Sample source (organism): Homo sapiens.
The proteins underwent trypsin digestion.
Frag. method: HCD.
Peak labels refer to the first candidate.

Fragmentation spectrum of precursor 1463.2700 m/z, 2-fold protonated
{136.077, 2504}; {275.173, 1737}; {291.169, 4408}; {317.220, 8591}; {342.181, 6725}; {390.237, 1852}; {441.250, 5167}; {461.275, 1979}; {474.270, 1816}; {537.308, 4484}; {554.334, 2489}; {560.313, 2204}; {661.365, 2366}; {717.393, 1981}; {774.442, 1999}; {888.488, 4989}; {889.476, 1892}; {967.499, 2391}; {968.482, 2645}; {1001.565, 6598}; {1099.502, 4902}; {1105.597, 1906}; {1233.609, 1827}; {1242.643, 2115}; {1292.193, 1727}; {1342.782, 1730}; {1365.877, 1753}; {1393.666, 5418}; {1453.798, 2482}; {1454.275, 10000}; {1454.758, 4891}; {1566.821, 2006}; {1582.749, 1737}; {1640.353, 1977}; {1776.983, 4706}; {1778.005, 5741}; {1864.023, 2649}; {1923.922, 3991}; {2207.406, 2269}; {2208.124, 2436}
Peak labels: 317.220 = y3 +GIK | 560.313 = y5 +QD | 774.442 = y7 +LT | 888.488 = y8 +N | 1001.565 = y9 +L | 1342.782 = y12 +DLI | 1566.821 = y14 +SH | 1776.983 = y16 +PL | 1864.023 = y17 +S | 2208.124 = y20 +SEQ | 1242.643 = y22^2+ +LY | 1292.193 = y23^2+ +V | 342.181 = b3 +NVQ | 441.250 = b4 +V | 554.334 = b5 +L | 717.393 = b6 +Y | 537.308 = b5-17 | 1454.275 = precursor-17^2+ | 136.077 = immonium Y
Suggested sequence: NVQVLYSEQSPLSHDLILNLTQDGIK isolated at M+1
Conf.: 80%
Close rivals: NVQVLYSEQ[Deamidated]SPLSHDLILNLTQDGIK [10%]
A deamidated peptide is hard to tell from a heavier isotope of the unmodified one.
Organism: Homo sapiens; Measured neutral mass: 2924.525 Da (M+1 peak)